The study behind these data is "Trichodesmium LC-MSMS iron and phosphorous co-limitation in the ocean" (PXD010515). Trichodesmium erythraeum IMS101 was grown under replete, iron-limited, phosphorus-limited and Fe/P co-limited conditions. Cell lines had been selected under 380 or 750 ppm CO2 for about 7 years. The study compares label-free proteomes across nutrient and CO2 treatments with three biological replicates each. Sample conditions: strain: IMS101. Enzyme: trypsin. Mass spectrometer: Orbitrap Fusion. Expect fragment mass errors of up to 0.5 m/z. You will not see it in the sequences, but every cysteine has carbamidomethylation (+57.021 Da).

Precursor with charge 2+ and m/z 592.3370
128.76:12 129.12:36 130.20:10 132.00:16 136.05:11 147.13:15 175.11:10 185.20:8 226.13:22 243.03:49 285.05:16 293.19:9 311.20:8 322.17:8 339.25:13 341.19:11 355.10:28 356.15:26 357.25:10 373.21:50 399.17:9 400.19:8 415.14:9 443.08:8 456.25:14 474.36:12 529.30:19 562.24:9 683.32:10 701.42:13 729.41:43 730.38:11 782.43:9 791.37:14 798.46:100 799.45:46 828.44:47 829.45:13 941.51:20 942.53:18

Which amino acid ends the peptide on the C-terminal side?
Lysine, symbol K.

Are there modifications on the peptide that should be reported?
No reportable modification.

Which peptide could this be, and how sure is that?
NQIVGVVTPEK
Probability correct: 0.99

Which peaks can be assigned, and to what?
- y(1)-H2O, 129.12
- y(1), 147.13
- b(2)-NH3, 226.13
- b(2), 243.03
- b(3)-NH3, 339.25
- y(3)-H2O, 355.10
- y(3), 373.21
- y(4)-H2O, 456.25
- y(4), 474.36
- y(7), 729.41
- y(7) iso1, 730.38
- y(8), 828.44
- y(8) iso1, 829.45
- y(9), 941.51

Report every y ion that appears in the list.
y1, y3, y4, y7, y8 and y9.

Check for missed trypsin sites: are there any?
Missed cleavages: none.

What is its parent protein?
histidine kinase (Tery_4749, Q10VL9), residues 160 to 170.